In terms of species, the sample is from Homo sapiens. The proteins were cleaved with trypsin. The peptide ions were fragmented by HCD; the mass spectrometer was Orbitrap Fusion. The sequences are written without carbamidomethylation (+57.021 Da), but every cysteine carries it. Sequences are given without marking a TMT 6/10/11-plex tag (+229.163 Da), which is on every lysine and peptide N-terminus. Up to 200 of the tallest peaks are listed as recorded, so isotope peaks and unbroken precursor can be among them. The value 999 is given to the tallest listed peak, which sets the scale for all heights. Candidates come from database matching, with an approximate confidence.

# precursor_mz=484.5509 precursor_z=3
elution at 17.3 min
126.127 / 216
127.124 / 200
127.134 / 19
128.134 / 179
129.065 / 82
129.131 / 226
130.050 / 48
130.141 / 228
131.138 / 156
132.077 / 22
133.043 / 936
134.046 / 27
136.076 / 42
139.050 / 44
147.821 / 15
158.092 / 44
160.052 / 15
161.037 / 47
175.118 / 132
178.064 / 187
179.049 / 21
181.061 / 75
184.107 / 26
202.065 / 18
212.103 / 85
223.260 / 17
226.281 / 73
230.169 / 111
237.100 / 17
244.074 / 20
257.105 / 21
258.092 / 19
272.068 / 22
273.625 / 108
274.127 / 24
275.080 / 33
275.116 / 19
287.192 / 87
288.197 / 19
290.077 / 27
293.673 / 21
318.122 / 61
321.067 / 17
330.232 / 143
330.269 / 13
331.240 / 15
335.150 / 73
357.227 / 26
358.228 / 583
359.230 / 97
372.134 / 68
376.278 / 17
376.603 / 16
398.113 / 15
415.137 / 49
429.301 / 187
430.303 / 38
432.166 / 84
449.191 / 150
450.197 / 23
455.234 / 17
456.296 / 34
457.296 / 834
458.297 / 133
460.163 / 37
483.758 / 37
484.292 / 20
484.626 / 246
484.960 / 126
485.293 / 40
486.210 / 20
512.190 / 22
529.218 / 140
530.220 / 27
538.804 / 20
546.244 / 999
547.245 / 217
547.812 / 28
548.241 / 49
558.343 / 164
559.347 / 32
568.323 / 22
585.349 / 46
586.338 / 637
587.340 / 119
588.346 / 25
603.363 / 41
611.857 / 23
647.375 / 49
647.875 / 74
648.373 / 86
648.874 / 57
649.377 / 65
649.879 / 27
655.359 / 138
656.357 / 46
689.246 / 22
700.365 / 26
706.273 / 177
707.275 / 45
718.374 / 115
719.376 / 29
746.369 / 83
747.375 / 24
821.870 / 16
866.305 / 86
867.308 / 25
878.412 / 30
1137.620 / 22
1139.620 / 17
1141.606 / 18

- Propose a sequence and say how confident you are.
  GAVECCPNCR - 99%

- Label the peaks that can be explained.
  tag reporter 126.127, tag reporter 127.124, tag reporter 127.134, tag reporter 128.134, tag reporter 129.131, tag reporter 130.141, tag reporter 131.138, imm C(cam) 133.043, imm C(cam) M+1 134.046, y1-NH3 158.092, y1 175.118, PN-CO internal 184.107, PN internal 212.103, intact tag 230.169, CP internal 258.092, EC-H2O internal 272.068, y4 2+ 273.625, y4 2+ M+1 274.127, NC internal 275.080, b1 287.192, b1 M+1 288.197, EC internal 290.077, y2-NH3 318.122, CC internal 321.067, a2 330.232, y2 335.150, b2 358.228, b2 M+1 359.230, CPN internal 372.134, a3 429.301, a3 M+1 430.303, y3-NH3 432.166, y3 449.191, y3 M+1 450.197, b3 457.296, b3 M+1 458.297, y4-NH3 529.218, y4-NH3 M+1 530.220, y4 546.244, y4 M+1 547.245, a4 558.343, a4 M+1 559.347, b4-H2O 568.323, b4 586.338, b4 M+1 587.340, b4 M+2 588.346, y5-NH3 689.246, y5 706.273, y5 M+1 707.275, a5 718.374, a5 M+1 719.376, b5 746.369, b5 M+1 747.375, y6 866.305, y6 M+1 867.308

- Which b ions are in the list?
  b1, b2, b3, b4 and b5.